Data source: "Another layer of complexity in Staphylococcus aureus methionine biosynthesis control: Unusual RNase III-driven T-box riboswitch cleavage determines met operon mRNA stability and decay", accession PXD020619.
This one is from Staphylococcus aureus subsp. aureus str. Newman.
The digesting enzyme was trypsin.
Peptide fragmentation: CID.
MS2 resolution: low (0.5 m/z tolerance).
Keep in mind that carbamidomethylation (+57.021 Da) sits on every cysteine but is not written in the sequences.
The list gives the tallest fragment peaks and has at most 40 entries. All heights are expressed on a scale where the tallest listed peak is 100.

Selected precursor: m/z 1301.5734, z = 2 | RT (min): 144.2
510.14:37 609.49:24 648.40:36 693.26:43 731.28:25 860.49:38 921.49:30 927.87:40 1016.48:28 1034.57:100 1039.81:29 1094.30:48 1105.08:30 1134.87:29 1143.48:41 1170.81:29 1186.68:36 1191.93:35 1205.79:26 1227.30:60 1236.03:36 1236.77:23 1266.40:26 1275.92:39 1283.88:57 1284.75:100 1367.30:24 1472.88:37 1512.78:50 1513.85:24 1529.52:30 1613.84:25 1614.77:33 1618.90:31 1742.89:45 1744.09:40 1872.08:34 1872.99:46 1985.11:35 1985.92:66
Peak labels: y7 (731.28), y8 +E (860.49), y13 (1472.88), b12 (1512.78), b13 +T (1613.84), b14 +E (1742.89), b15 +E (1872.08), b16 +L (1985.11), b19²⁺ +AND (1143.48), b12 iso1 (1513.85), b14 iso1 (1744.09), b15 iso1 (1872.99)
Candidate: IGNYCFDIFK[Label:13C(6)15N(2)]DMTEELANDANN
Posterior probability: 0.85
Competing matches: another sequence or form (0.15)
Modified residues: a heavy SILAC label on K10; Intensity explained: 28%; Bonds covered: 7 of 21; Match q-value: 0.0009; From protein: Ribosome biogenesis GTPase A (NWMN_1153, A0A0H3KCE7); Position in protein: 273-294; Protein's organism: Staphylococcus aureus; Precursor neutral mass: 2601.132 Da